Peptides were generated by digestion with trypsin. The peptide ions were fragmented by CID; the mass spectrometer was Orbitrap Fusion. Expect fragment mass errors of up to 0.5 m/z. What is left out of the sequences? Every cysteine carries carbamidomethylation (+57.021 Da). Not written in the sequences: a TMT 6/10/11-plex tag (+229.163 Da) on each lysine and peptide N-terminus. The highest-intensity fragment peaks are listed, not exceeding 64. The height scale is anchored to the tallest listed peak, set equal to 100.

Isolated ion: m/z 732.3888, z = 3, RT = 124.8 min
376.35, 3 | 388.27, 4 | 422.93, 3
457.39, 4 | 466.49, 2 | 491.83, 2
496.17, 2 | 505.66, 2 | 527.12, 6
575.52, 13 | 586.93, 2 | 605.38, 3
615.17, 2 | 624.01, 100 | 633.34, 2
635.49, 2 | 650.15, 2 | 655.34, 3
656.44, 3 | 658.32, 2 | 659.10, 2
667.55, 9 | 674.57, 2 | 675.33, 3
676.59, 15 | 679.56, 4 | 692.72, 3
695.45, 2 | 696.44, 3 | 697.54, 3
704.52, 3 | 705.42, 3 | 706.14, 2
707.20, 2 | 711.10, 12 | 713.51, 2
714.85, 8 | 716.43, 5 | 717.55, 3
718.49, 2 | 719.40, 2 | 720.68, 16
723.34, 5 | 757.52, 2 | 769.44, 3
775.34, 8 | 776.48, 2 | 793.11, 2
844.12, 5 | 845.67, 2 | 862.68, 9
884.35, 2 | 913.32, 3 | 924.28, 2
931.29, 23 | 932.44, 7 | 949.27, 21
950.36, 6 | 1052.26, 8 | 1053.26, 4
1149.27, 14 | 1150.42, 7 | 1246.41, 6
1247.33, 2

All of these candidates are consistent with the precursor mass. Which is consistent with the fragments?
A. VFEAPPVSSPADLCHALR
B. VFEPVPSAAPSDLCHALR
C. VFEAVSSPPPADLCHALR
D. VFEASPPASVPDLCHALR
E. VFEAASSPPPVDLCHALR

Select C (VFEAVSSPPPADLCHALR).

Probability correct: 0.99
Fragment assignments:
y4: 496.17
y7: 884.35
y9: 1052.26
y10: 1149.27
y10^2: 575.52
y11: 1246.41
y11^2: 624.01
y12^2: 667.55
y13^2: 711.10
b5: 775.34
b7: 949.27
b7-H2O: 931.29
b5 13C: 776.48
b7-H2O 13C: 932.44
b7 13C: 950.36
y9 13C: 1053.26
y10 13C: 1150.42
y11 13C: 1247.33